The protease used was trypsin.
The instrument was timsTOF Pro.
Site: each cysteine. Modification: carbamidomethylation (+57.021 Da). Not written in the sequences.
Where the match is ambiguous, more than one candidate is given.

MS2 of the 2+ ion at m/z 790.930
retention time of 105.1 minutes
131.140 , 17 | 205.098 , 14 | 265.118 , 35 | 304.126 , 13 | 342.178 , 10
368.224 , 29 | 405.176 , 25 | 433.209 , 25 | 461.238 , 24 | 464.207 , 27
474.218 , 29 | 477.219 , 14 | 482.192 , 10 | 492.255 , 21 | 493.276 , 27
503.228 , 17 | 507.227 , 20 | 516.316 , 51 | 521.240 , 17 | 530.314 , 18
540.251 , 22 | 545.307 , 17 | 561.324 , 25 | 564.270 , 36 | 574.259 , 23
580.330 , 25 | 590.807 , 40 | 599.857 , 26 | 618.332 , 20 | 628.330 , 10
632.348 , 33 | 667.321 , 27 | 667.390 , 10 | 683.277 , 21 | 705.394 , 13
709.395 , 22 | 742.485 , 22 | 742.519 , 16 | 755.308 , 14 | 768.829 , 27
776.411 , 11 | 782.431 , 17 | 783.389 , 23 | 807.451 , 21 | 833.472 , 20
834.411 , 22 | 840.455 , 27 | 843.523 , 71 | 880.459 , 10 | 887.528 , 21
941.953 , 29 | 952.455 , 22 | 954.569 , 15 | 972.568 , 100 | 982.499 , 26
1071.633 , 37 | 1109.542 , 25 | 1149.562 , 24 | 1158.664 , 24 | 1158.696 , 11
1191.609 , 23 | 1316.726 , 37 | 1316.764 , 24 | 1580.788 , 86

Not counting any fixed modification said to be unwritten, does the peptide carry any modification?
None to report.

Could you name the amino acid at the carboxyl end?
R = arginine.

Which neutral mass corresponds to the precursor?
1579.845 Da, the result of (m/z minus 1.00728) times 2.

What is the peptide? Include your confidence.
1. YTGTSVETLIIEVR: almost certain

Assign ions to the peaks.
265.12	b2
304.13	b3-H2O
405.18	b4-H2O
516.32	y4
709.40	y13^2
742.49	y6
843.52	y7
952.46	b9
972.57	y8
1071.63	y9
1158.66	y10
1316.73	y12

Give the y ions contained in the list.
y4, y6, y7, y8, y9, y10, y12 and y13.

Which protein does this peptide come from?
Zona pellucida sperm-binding protein 4 (Q9I9M8, Oncorhynchus mykiss), residues 345 to 358; number of other genes with the same peptide: 2.

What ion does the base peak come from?
The ion y8 accounts for m/z 972.568: the last 8 residues (ETLIIEVR), charge 1+.